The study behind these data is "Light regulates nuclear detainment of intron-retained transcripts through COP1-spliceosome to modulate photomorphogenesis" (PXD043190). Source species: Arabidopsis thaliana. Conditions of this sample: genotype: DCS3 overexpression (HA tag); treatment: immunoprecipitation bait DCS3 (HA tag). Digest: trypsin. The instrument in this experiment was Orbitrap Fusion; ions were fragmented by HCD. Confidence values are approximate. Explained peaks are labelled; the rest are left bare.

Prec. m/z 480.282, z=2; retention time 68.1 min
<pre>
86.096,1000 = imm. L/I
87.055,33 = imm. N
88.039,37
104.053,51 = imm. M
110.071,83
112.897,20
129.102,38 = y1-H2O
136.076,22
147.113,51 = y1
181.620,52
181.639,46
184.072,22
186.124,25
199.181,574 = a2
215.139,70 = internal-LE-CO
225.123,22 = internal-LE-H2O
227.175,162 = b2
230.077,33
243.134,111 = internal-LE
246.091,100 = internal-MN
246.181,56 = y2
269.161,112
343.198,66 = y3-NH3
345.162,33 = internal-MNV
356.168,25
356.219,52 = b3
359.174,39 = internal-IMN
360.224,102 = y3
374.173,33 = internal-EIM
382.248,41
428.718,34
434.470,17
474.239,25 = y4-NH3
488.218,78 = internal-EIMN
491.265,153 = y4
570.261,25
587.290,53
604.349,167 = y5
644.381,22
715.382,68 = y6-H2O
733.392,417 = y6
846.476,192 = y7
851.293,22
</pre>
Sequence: ILEIMNVK
Match probability: 99%
Lower-ranked matches: none in contention
Intensity explained: 84%
Residues the ladder does not order: none